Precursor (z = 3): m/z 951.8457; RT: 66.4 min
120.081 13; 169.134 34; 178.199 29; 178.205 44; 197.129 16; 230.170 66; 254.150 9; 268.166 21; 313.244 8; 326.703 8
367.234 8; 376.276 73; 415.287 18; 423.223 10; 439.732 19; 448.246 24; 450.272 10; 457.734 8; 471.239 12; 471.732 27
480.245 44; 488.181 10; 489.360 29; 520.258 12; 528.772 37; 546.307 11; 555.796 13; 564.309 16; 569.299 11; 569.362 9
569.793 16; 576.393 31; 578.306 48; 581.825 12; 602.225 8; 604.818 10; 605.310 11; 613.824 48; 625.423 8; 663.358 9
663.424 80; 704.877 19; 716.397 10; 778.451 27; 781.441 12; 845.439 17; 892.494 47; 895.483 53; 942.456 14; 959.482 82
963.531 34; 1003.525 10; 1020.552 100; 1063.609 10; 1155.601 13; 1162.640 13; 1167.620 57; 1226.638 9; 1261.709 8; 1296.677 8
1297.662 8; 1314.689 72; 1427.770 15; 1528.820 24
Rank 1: [TMT6plex]-KGPGM[Oxidation]ENPVAVTIFFGANDSSLK[TMT6plex], probability 90%; or K[TMT6plex]GPGM[Oxidation]ENPVAVTIFFGANDSSLK[TMT6plex], probability 5%
The doubt is over which residue is modified.
Theoretical neutral mass: 2852.5148 Da
Mass error: +0.2 ppm
Intensity explained: 85%
Protein match: Isoamyl acetate-hydrolyzing esterase 1 homolog (Iah1, Q9DB29)
Organism: Mus musculus
Precursor neutral mass: 2852.515 Da
Stretches of unproven order: K1-G2, P3-G4
What each peak is (first sequence): imm F = 120.081; internal-PV-CO = 169.134; internal-PV = 197.129; intact tag = 230.170; internal-PVA = 268.166; internal-PVAV = 367.234; y1 = 376.276; b2 = 415.287; b6++ = 423.223; b7-H2O++ = 471.239; b7-NH3++ = 471.732; b7++ = 480.245; internal-M[Oxidation]ENP = 488.181; y2 = 489.360; b8-NH3++ = 520.258; b8++ = 528.772; b9-H2O++ = 569.299; b4 = 569.362; b9-NH3++ = 569.793; y3 = 576.393; b9++ = 578.306; b10-H2O++ = 604.818; b10-NH3++ = 605.310; b10++ = 613.824; b11++ = 663.358; y4 = 663.424; b12-H2O++ = 704.877; b5 = 716.397; y5 = 778.451; b6-CH4SO = 781.441; b6 = 845.439; y6 = 892.494; b7-CH4SO = 895.483; b7-NH3 = 942.456; b7 = 959.482; y7 = 963.531; y8-NH3 = 1003.525; y8 = 1020.552; b9 = 1155.601; b10-CH4SO = 1162.640; y9 = 1167.620; b10 = 1226.638; b11-CH4SO = 1261.709; y10-H2O = 1296.677; y10-NH3 = 1297.662; y10 = 1314.689; y11 = 1427.770; y12 = 1528.820

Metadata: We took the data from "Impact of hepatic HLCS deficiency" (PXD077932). Sample: Mus musculus. Recorded for this sample: run type: fraction series; material: liver; genotype: Hlcs floxed; time: 24 h fasted; tmt mix: eGFP-injected control and iCre-injected Hlcs liver knockout; fraction: 8. Peptides were generated by digestion with trypsin. Spectra were recorded on Orbitrap Fusion Lumos using HCD fragmentation.